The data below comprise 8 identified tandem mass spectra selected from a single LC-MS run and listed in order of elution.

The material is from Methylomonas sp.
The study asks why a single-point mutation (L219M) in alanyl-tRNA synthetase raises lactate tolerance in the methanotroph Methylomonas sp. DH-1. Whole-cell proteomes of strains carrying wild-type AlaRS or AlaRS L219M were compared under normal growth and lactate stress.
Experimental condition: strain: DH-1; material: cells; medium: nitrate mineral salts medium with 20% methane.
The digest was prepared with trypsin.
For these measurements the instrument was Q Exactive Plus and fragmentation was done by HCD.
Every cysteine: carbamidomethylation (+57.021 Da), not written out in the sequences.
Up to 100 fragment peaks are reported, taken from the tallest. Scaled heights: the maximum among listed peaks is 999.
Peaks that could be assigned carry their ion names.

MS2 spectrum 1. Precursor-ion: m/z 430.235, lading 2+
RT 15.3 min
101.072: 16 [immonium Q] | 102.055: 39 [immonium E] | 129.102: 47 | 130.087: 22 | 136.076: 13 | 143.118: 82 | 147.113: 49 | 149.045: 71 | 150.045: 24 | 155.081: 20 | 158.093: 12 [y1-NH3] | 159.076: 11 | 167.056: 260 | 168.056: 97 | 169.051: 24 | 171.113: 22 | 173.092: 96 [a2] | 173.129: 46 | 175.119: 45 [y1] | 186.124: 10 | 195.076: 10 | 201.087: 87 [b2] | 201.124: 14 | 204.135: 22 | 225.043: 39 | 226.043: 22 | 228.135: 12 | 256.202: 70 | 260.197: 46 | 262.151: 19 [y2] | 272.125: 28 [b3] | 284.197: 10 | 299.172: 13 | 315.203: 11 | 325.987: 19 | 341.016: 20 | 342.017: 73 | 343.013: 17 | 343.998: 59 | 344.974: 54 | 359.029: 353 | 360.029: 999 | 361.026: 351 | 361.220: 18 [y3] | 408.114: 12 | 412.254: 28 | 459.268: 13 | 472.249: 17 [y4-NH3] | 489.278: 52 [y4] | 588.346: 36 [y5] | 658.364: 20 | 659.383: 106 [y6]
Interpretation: AEAVQVSR
Conf.: 90%

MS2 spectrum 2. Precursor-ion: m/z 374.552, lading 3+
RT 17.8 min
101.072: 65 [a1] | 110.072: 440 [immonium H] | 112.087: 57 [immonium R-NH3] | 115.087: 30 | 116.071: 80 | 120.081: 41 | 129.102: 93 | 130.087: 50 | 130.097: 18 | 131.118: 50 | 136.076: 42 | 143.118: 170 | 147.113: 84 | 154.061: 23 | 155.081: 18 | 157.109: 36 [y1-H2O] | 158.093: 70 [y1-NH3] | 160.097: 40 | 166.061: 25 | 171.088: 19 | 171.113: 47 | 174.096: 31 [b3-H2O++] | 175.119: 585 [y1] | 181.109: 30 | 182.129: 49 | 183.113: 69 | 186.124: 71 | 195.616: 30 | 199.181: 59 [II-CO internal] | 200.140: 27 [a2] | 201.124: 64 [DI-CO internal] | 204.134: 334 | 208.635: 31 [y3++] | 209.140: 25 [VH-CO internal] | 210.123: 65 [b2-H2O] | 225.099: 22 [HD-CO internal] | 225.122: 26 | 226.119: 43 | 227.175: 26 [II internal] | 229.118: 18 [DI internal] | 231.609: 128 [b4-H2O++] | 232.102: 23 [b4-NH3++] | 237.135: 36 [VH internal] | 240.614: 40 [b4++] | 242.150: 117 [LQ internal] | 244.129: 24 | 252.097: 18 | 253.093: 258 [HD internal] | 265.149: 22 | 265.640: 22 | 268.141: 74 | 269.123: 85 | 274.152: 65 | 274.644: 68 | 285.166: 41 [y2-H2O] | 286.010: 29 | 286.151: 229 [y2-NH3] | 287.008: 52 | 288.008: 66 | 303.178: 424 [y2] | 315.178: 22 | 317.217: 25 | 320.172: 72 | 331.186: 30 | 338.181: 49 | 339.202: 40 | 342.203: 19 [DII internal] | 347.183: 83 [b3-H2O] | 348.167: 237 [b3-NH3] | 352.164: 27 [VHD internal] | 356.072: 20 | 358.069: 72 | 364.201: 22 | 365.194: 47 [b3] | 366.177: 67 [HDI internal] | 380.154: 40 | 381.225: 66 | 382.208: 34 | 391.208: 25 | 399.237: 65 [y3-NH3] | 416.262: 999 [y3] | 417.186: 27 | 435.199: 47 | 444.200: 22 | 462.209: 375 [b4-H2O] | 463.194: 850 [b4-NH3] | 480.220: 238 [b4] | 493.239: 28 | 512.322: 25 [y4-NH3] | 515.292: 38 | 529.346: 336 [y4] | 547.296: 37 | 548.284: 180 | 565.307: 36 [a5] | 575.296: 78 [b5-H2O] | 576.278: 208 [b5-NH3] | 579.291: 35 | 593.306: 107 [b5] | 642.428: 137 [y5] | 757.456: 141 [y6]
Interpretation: QVHDIILQR
Conf.: 99%

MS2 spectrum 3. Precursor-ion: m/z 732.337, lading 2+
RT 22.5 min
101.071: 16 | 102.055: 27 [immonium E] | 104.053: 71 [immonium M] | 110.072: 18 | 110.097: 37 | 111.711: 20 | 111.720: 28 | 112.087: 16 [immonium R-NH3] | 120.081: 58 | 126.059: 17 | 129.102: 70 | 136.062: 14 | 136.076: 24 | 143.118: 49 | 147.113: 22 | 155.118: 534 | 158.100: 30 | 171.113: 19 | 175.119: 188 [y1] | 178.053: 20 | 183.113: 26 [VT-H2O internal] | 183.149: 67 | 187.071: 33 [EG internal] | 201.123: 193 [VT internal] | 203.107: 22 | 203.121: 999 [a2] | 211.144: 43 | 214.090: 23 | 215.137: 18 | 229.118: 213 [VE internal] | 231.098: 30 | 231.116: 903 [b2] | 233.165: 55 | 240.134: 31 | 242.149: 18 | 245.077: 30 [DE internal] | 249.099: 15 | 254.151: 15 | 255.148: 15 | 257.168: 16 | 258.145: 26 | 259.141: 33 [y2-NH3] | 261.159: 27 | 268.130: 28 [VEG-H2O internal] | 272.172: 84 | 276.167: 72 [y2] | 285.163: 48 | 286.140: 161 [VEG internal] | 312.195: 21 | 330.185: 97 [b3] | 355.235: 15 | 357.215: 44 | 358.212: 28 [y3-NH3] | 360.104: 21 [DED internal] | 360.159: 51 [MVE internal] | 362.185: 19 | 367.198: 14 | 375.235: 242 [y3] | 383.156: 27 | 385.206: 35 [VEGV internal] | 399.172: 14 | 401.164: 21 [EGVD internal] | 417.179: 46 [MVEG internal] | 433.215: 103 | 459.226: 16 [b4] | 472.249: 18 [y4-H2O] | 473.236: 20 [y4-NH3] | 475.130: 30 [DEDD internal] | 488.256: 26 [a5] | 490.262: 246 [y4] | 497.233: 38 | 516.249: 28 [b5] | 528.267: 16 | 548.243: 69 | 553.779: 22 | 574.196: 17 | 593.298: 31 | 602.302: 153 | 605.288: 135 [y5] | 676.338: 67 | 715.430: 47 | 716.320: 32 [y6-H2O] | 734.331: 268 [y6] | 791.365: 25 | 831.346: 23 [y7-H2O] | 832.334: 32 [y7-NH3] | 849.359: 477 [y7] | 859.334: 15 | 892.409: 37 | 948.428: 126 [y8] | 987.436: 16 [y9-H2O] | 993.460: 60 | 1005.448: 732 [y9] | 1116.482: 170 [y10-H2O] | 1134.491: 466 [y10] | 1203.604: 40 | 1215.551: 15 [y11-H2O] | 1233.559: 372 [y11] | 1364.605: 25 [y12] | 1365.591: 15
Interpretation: VMVEGVDEDDVTR
Conf.: 99%

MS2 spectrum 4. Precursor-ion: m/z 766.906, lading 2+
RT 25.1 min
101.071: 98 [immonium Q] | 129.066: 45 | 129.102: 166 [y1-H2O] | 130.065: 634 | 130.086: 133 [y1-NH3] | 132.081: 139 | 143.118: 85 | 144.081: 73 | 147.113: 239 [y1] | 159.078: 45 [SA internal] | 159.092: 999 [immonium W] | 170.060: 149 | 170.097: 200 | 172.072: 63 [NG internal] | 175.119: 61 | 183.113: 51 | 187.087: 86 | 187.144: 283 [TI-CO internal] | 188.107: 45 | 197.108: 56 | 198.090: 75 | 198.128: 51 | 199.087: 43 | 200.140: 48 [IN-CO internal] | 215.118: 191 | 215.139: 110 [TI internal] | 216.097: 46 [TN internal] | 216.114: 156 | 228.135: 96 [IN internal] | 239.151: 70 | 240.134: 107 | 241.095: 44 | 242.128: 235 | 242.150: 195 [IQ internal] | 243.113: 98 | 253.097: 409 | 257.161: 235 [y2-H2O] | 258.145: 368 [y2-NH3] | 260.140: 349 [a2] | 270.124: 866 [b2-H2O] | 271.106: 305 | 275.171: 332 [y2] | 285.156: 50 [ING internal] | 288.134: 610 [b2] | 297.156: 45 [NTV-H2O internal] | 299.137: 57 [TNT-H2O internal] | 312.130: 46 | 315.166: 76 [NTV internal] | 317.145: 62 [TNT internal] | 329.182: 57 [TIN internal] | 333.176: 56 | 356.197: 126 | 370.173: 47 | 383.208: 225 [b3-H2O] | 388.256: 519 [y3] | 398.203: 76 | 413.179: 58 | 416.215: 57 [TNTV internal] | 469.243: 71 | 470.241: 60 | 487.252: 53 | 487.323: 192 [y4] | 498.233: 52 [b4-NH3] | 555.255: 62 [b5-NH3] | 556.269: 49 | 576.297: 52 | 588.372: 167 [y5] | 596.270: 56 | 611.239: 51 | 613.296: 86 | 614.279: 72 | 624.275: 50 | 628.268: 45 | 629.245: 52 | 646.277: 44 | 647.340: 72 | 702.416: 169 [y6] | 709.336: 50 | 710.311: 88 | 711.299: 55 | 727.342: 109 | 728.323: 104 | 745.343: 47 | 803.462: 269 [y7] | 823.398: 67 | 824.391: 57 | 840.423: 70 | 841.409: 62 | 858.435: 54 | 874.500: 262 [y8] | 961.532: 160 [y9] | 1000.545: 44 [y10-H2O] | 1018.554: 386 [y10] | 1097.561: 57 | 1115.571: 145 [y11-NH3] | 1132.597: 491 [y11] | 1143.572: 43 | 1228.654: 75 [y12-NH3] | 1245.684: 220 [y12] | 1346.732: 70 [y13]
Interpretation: WTINGSATNTVIQK
Conf.: 99%

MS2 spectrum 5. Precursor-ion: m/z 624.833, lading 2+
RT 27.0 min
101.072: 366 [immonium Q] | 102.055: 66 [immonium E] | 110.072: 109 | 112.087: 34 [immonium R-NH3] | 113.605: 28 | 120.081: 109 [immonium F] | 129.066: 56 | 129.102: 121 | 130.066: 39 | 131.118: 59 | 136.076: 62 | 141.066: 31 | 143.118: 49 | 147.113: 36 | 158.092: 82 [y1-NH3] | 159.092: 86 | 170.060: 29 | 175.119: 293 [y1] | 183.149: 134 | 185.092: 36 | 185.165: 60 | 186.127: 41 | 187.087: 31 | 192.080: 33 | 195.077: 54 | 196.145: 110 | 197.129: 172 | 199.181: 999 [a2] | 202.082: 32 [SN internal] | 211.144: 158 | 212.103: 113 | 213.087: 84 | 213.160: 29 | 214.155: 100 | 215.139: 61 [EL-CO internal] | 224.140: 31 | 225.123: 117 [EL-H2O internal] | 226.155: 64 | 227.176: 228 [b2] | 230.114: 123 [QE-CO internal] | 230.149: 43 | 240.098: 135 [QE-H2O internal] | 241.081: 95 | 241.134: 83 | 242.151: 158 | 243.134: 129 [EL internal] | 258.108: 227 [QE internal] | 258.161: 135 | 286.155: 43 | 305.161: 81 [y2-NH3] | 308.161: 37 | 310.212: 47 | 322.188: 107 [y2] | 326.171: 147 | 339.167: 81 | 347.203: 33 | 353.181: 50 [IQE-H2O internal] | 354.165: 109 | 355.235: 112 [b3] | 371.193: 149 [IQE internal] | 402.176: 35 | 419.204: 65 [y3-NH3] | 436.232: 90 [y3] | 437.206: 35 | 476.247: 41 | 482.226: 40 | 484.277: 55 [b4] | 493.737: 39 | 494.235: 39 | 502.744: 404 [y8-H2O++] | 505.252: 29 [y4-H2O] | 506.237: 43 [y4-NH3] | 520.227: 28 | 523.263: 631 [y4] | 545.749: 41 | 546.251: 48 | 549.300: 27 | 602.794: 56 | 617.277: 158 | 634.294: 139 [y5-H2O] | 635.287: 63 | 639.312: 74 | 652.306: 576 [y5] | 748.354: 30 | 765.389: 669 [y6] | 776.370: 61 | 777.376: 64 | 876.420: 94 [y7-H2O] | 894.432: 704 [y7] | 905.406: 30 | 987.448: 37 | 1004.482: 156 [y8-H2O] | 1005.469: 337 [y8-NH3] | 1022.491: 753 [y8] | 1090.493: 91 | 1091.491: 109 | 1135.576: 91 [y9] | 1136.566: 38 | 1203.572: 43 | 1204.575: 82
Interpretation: IIQELESNFR
Conf.: 99%
Probable second peptide in the scan: QLDPLVIGQEHYETAR/3 at m/z 623.65, with b2 242.151, y3 347.203, y4 476.247, y5 639.312, y6 776.370, y7 905.406, y9 1090.493, y10 1203.572

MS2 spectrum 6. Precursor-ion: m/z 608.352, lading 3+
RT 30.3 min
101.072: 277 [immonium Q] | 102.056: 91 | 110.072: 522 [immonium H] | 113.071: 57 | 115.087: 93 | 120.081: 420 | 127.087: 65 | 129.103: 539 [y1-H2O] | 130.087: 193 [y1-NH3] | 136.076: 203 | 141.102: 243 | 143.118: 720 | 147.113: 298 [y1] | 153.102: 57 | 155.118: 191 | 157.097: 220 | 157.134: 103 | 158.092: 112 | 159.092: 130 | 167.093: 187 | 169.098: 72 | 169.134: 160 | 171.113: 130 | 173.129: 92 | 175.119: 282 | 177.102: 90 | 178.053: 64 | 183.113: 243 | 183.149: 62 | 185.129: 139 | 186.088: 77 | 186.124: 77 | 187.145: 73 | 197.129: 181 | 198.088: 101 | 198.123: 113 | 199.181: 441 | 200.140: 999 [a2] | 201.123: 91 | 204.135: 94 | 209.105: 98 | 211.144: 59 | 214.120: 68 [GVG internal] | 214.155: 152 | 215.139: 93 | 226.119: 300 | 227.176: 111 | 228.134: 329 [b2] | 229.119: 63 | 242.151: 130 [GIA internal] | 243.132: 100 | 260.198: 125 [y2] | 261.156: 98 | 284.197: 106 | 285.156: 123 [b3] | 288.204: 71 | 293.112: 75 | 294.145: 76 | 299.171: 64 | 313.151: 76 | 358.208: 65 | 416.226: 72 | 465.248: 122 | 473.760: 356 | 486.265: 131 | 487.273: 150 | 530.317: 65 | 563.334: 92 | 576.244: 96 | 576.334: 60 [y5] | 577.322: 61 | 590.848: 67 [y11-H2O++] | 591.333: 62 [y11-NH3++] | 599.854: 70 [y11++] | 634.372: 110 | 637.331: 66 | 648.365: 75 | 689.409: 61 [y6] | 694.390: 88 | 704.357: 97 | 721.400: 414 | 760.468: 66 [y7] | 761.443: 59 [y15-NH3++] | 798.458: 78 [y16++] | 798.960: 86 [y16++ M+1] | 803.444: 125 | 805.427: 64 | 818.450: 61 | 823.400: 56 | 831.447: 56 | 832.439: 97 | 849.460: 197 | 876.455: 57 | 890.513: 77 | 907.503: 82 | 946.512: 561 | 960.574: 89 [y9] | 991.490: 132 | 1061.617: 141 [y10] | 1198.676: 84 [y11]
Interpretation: NIGVGIAHTSIAIQSTLK
Conf.: 99%

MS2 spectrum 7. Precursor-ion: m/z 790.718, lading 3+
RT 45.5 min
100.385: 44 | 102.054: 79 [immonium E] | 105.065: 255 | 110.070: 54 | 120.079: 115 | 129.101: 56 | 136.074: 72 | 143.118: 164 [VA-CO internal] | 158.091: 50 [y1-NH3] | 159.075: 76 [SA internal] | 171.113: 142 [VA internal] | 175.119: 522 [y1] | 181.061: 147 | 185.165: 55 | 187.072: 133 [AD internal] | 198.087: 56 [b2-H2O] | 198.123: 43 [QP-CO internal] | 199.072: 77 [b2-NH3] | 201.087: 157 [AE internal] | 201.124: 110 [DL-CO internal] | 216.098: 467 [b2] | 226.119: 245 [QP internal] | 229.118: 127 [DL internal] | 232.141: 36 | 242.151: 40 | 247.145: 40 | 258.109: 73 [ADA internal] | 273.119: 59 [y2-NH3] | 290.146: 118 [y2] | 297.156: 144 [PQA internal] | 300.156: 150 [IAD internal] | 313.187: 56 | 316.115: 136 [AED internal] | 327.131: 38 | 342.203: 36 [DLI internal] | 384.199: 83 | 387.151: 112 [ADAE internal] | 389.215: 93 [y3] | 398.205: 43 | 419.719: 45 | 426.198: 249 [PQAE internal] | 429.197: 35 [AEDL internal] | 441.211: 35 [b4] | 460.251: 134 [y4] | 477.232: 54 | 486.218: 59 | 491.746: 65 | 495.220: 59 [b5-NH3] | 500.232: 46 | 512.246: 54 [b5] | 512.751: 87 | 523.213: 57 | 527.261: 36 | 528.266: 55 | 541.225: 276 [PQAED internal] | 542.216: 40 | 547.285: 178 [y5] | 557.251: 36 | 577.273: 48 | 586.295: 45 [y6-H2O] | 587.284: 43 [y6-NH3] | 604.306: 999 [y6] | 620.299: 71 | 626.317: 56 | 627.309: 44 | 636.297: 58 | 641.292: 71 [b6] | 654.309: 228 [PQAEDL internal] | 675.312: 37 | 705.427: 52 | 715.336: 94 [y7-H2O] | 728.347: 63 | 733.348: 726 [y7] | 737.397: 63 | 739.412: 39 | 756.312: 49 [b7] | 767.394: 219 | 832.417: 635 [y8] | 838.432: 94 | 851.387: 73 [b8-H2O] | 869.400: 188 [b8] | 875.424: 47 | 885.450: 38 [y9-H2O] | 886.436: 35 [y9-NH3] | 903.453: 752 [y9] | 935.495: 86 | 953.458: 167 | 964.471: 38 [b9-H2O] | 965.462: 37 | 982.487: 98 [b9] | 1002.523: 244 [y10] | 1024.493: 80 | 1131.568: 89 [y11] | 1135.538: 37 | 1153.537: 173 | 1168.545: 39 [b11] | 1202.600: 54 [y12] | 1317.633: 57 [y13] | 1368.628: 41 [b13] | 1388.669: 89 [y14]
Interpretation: SQPQAEDLIADAEVAVEGSAVDR
Conf.: 99%

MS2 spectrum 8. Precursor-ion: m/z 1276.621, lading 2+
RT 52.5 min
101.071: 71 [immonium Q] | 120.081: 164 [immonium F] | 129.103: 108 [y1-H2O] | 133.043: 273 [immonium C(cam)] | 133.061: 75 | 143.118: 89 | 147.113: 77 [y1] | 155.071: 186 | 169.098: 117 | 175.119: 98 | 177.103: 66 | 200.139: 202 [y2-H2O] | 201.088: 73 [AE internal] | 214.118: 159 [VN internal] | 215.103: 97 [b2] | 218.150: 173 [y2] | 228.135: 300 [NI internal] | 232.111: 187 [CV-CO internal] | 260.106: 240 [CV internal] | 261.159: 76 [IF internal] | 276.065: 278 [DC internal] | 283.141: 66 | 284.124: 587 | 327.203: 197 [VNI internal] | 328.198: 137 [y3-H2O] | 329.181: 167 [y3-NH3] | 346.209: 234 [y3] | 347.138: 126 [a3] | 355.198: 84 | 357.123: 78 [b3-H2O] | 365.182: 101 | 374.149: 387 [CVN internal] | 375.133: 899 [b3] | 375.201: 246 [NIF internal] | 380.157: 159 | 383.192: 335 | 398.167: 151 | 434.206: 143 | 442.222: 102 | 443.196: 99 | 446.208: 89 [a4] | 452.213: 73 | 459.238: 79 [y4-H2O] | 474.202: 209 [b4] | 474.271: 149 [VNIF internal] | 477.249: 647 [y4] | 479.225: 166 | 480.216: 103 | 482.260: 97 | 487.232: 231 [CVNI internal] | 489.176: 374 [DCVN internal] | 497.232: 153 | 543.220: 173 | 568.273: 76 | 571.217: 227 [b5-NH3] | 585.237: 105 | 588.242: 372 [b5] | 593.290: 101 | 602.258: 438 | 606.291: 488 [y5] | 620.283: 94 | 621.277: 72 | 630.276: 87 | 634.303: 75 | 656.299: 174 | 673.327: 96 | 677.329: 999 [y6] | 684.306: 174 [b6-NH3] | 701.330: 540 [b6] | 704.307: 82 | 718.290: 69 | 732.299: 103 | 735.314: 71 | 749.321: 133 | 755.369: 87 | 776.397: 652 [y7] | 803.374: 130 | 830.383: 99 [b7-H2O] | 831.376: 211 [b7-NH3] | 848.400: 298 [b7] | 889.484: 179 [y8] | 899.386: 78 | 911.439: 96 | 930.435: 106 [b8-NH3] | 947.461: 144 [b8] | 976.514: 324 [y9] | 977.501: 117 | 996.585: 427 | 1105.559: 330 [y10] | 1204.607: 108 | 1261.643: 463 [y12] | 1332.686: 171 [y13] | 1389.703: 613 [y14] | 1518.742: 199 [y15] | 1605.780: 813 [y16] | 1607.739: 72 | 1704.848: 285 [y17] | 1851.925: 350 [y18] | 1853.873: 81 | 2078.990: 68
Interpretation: VDCVNIFVSEGAGVESIVAEMQAK
Conf.: 99%